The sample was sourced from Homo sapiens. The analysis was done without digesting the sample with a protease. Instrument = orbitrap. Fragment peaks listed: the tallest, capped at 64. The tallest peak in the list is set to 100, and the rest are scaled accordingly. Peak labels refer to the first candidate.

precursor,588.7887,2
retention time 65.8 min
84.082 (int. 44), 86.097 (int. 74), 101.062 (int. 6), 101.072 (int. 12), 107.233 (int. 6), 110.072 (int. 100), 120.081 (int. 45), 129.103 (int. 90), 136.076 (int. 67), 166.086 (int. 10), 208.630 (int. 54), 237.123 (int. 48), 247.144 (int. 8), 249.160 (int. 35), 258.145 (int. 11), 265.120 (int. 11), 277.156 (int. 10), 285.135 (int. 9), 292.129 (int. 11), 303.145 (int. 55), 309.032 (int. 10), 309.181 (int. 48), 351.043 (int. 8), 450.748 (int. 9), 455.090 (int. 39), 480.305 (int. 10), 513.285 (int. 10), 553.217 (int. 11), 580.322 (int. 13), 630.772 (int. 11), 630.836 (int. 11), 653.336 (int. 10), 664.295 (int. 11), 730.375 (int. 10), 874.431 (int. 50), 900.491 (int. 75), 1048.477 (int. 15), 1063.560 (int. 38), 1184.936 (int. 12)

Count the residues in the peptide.
It has 9 residues.

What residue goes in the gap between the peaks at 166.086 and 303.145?
The spacing of 137.059 matches histidine (H), whose residue mass is 137.059.

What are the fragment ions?
166.086	y1
303.145	y2
513.285	y4
1048.477	y8
664.295	b5
874.431	b7
285.135	y2-18
84.082	K-17 immonium
86.097	L/I immonium
110.072	H immonium
120.081	F immonium
136.076	Y immonium

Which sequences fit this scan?
1. KYEENPLHF: high

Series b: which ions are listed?
b5 and b7.

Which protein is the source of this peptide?
Cytosolic phospholipase A2 (PLA2G4A, P47712), residues 380 to 388.

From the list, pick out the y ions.
y1, y2, y4 and y8.

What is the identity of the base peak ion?
At m/z 110.072 the ion is H immonium, which denotes the immonium ion of histidine.